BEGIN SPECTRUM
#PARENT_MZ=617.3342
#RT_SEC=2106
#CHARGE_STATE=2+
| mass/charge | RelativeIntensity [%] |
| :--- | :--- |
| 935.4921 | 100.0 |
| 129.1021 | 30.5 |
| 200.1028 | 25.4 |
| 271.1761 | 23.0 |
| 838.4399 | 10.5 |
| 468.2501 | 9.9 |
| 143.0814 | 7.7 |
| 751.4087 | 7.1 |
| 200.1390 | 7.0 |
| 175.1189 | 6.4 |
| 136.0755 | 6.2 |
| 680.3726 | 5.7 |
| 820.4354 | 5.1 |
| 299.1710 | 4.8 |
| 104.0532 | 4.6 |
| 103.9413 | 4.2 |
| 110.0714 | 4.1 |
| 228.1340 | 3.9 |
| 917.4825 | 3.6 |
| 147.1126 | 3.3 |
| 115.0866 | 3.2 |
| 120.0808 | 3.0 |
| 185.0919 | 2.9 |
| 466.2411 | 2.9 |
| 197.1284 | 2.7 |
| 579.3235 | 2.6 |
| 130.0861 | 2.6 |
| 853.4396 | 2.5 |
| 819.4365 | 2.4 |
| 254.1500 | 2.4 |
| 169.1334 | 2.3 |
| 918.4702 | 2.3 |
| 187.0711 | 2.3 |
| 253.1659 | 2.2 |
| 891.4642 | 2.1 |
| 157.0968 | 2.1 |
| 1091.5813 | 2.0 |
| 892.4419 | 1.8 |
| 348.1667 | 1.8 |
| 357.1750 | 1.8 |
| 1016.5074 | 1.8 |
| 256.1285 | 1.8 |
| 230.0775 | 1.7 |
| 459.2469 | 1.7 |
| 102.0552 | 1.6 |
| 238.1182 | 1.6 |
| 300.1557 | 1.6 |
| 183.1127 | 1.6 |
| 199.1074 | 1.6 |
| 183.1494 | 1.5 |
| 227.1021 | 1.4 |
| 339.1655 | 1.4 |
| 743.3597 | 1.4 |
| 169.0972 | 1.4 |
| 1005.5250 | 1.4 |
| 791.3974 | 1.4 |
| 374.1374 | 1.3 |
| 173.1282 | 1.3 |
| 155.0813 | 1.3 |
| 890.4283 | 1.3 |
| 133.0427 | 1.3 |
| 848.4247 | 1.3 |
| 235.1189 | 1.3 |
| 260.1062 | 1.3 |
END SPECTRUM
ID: AAGVPSATITW[Trp->Kynurenin]R - fairly confident, 90%
Mods: oxidation to kynurenine on W11; Formula: C54H88N16O17; Mass error: +2.0 ppm; Bond coverage: 9 of 11; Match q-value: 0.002; From protein: Basement membrane-specific heparan sulfate proteoglycan core protein (HSPG2, P98160); Protein positions: 1979-1990; Protein's organism: Homo sapiens; Observed mass: 1232.654 Da; Order taken from the database: T10-W11
Marked peaks: a(2) 115.0866 | GV-CO internal 129.1021 | b(2) 143.0814 | GV internal 157.0968 | VP-CO internal 169.1334 | y(1) 175.1189 | PS internal 185.0919 | VP internal 197.1284 | b(3) 200.1028 | AGV internal 228.1340 | PSA-H2O internal 238.1182 | GVP internal 254.1500 | PSA internal 256.1285 | a(4) 271.1761 | b(4) 299.1710 | y(2)-NH3 348.1667 | PSAT internal 357.1750 | y(8)-H2O++ 459.2469 | y(3) 466.2411 | y(8)++ 468.2501 | y(4) 579.3235 | y(5) 680.3726 | y(6) 751.4087 | y(7)-H2O 820.4354 | y(7) 838.4399 | y(8)-H2O 917.4825 | y(8)-NH3 918.4702 | y(8) 935.4921 | y(10) 1091.5813

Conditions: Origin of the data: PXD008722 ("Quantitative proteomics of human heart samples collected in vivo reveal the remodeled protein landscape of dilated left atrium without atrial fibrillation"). Taxonomy: Homo sapiens. Recorded for this sample: material: right atrium biopsy; clinical group: mitral valve regurgitation; fraction: 11. For digestion, trypsin was used. Fragmentation by HCD; spectra measured on Q Exactive.